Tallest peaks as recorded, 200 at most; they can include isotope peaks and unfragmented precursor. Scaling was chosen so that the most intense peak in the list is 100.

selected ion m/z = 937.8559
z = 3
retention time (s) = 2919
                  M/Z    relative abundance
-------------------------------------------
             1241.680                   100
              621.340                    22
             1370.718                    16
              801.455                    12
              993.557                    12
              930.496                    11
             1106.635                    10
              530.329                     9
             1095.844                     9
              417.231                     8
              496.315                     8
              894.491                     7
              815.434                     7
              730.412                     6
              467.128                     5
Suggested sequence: IVTSLLAETTLLWEPTLEAEALAAQK (confidence 0.60)
Precursor neutral mass: 2810.546 Da
What each peak is: y5 530.329, y7 730.412, y8 801.455, y9 930.496, y12 1241.680, y12++ 621.340, y13 1370.718, b5-H2O 496.315

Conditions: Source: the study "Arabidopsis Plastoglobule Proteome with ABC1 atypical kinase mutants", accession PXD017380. The sample material stems from Arabidopsis thaliana. Conditions of this sample: strain: Col-0; time: 2.5 weeks growth; medium: soil, 16 hour photoperiod. The digest was prepared with trypsin. Measurements were performed with Q Exactive as the instrument.